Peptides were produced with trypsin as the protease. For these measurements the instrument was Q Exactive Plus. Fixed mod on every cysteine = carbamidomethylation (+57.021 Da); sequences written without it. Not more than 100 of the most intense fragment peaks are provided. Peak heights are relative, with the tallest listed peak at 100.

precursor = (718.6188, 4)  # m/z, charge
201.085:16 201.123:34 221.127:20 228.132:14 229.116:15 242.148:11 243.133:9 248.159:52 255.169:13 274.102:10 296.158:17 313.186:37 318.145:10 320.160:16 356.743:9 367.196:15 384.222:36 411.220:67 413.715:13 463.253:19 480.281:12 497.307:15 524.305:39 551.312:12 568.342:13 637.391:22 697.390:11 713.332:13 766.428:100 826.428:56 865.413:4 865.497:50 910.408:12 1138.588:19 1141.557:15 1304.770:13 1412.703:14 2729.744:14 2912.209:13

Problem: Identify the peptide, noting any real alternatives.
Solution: {"QALAIAEEVSSTFLSGESDAVELLYTK": 0.99}

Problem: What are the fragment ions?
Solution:
201.085 int(AE)
201.123 int(LS)
229.116 int(EV)
243.133 int(EL)
248.159 y2
274.102 int(SGE)
296.158 b3-NH3
313.186 b3
367.196 b4-NH3
384.222 b4
411.220 y3
480.281 b5-NH3
497.307 b5
524.305 y4
551.312 b6-NH3
568.342 b6
637.391 y5
697.390 b7
766.428 y6
826.428 b8
865.497 y7
1138.588 y10

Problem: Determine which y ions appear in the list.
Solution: y2, y3, y4, y5, y6, y7 and y10.